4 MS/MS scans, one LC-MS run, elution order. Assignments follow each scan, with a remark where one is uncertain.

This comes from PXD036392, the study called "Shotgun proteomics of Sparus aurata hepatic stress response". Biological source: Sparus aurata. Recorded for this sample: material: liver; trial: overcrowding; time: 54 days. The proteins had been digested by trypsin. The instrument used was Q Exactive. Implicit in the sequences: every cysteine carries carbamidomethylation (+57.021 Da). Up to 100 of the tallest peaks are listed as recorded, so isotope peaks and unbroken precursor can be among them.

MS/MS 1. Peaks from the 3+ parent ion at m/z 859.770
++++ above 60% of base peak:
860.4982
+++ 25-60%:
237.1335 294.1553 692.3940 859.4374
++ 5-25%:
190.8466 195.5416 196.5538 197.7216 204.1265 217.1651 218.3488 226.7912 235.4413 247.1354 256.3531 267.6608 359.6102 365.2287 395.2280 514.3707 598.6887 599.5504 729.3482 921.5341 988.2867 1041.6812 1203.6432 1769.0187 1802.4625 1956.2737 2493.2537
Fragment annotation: [(237.1335, "b2"), (294.1553, "b3"), (395.2280, "y3"), (692.3940, "y6"), (921.5341, "y8")]
Sequence: VHGVVSYGPAGMCNQVTKPTVFTK
Estimated confidence: weak, 60%
Close rivals: -

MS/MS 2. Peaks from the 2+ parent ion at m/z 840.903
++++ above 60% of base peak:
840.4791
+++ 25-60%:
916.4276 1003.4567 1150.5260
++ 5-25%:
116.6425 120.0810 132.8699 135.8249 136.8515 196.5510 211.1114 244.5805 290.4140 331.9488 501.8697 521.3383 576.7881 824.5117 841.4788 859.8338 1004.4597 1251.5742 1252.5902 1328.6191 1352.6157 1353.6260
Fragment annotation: [(120.0810, "imm. F"), (916.4276, "y8"), (1003.4567, "y9"), (1004.4597, "y9 isotope"), (1150.5260, "y10"), (1251.5742, "y11"), (1352.6157, "y12"), (1353.6260, "y12 isotope")]
Sequence: AGSITTFSGEANLCPR
Estimated confidence: strong, 90%
Close rivals: -

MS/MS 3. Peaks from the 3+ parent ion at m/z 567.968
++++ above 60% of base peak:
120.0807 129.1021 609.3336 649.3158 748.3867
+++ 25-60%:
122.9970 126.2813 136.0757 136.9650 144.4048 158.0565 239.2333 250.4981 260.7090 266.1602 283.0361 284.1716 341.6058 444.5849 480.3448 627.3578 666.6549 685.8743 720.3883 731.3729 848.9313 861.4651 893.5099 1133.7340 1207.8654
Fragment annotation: [(129.1021, "y1-H2O"), (136.0757, "imm. Y"), (266.1602, "y2-H2O"), (284.1716, "y2"), (609.3336, "y5"), (649.3158, "b5"), (720.3883, "a6"), (748.3867, "b6"), (861.4651, "b7")]
Sequence: KYIEDVIMTPLDHK
Estimated confidence: strong, 90%
Close rivals: -

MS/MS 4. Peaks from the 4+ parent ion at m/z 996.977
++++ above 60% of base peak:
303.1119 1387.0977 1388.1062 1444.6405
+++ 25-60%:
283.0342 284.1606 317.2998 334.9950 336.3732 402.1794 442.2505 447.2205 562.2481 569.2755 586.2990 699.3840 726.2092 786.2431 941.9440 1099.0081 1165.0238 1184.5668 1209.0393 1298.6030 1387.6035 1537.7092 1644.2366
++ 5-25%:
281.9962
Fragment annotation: [(303.1119, "b3"), (402.1794, "b4"), (447.2205, "y4"), (562.2481, "y5"), (569.2755, "b6-NH3"), (586.2990, "b6"), (699.3840, "b7"), (1099.0081, "y18++"), (1184.5668, "y10"), (1298.6030, "y11"), (1387.0977, "y23++"), (1387.6035, "y23++ isotope"), (1388.1062, "y23++ 2nd isotope")]
Sequence: GNMVLAILTSVLNDESMWETPHTFNPQHFLDQDGK
Estimated confidence: strong, 90%
Close rivals: -